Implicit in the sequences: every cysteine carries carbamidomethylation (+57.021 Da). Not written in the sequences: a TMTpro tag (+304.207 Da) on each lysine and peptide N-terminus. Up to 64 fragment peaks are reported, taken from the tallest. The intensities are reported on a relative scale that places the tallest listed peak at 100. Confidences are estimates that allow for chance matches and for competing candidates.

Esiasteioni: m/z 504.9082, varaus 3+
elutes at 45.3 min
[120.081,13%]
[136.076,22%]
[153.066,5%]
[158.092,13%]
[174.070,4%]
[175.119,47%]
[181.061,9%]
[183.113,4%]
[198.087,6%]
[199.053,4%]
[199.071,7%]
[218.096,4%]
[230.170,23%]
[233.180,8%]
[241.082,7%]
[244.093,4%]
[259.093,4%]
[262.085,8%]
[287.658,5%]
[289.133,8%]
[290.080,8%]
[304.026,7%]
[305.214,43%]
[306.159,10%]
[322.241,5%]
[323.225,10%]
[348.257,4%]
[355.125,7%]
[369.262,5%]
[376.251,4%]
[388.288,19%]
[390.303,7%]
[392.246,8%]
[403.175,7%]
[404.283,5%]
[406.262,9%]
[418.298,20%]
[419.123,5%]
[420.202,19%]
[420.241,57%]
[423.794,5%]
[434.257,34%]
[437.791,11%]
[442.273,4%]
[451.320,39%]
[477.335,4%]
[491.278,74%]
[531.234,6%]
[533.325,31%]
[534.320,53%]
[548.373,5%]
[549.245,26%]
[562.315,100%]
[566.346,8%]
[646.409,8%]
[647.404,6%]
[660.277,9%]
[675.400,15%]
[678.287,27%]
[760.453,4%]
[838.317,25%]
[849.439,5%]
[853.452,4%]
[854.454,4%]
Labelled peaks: {"y1-NH3": 158.09, "y1": 175.12, "internal EE-H2O": 241.08, "internal EN": 244.09, "internal EE": 259.09, "internal CE-CO": 262.09, "y2-NH3": 289.13, "internal CE": 290.08, "tag ion": 305.21, "y2": 306.16, "y3-NH3": 403.18, "a1": 406.26, "internal CEE": 419.12, "y3": 420.20, "b1": 434.26, "b2": 491.28, "y4-H2O": 531.23, "a3": 534.32, "y4": 549.25, "b3": 562.32, "a4": 647.40, "y5-H2O": 660.28, "b4": 675.40, "y5": 678.29, "y6": 838.32}
Call: EGALCEENMR - very high
Modified residues: only the fixed ones | Precursor mass error: -0.4 ppm | Share of listed intensity explained: 59% | Cleavages seen: 9 of 9 | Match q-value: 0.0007 | Stretches of unproven order: none

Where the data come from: Taxon: Rattus norvegicus. Experimental condition: strain: Wistar (RjHan:WI), male; material: liver; fraction: 2. Digestion protease: trypsin. The spectra come from Q Exactive HF, and fragmentation was by HCD.